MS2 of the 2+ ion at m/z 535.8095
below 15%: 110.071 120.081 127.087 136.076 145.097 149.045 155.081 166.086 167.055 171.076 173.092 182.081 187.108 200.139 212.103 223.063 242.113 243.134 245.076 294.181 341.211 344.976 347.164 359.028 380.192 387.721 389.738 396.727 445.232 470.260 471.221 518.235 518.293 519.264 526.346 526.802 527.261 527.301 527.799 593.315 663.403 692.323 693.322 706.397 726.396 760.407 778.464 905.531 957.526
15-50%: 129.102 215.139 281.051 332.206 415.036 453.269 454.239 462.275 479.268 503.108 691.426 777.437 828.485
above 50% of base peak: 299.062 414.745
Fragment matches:
y1 +F	166.086
y2 +K	294.181
y6	691.426
y7 +H	828.485
y7²⁺	414.745
y8 +E	957.526
y8²⁺	479.268
b2 +LE	243.134
b3 +H	380.192
b5 +GR	593.315
b6 +I	706.397
b7 +A	777.437
b8 +K	905.531
b8²⁺	453.269
y8-H2O²⁺	470.260
b7-NH3	760.407
a2	215.139
parent-H2O²⁺	526.802
parent-NH3²⁺	527.301
internal-AK	200.139
imm H	110.071
imm F	120.081
parent-NH3²⁺ iso1	527.799
Peptide: LEHGRIAKF
Est. probability: 0.99
Not ruled out: nothing close
Molecular formula: C49H79N15O12 | Monoisotopic mass: 1069.6033 Da | Bonds covered: 7 of 8 | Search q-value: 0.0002 | Source protein: DNA (cytosine-5)-methyltransferase 3A (DNMT3A, Q9Y6K1) | Residues: 819-827 | Observed mass: 1069.604 Da | Residues the ladder does not order: G4-R5

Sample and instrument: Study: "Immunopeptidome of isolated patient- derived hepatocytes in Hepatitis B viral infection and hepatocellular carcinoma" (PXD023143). Organism of origin: Homo sapiens. Recorded for this sample: extract: HLA-I bound peptides (immunoprecipitation). Undigested sample; no protease applied. Acquired on Orbitrap Fusion Lumos with HCD.